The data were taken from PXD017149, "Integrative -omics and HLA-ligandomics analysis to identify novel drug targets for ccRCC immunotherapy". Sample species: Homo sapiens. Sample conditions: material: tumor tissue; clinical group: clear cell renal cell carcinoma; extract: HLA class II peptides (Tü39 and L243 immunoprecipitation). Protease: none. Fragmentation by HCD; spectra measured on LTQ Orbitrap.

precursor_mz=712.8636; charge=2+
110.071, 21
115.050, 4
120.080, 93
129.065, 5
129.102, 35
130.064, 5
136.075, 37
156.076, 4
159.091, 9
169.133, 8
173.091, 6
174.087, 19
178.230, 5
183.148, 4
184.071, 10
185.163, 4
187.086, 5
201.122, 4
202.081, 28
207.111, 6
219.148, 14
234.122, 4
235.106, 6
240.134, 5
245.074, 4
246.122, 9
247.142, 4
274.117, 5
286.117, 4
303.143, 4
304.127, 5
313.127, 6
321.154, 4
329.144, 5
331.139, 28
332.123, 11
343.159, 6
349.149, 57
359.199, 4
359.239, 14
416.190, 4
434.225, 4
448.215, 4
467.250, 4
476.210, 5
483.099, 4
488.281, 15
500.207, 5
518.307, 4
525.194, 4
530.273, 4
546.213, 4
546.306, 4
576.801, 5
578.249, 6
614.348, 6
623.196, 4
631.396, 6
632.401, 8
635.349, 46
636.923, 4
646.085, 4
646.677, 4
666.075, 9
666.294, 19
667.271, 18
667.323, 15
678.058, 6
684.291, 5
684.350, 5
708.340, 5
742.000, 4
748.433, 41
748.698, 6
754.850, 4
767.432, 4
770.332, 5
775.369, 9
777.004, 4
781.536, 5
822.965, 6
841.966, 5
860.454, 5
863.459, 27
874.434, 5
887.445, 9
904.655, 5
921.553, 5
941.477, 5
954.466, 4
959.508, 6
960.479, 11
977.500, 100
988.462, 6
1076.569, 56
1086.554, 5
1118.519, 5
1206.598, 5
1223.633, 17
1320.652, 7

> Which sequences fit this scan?
NSFVNDIFERIA
ID confidence: almost certain, 99%

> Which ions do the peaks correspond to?
- F immonium, 120.080
- a2, 174.087
- b2-H2O, 184.071
- b2, 202.081
- SF-CO internal, 207.111
- FV-CO internal, 219.148
- SF internal, 235.106
- FV internal, 247.142
- a3, 321.154
- VND internal, 329.144
- b3-H2O, 331.139
- b3-NH3, 332.123
- NDI internal, 343.159
- b3, 349.149
- y3, 359.239
- b4, 448.215
- FVND internal, 476.210
- y4, 488.281
- y9-NH3²⁺, 530.273
- y5, 635.349
- y6, 748.433
- y7, 863.459
- y8-NH3, 960.479
- y8, 977.500
- y9, 1076.569
- y10, 1223.633

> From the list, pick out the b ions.
b2, b3 and b4.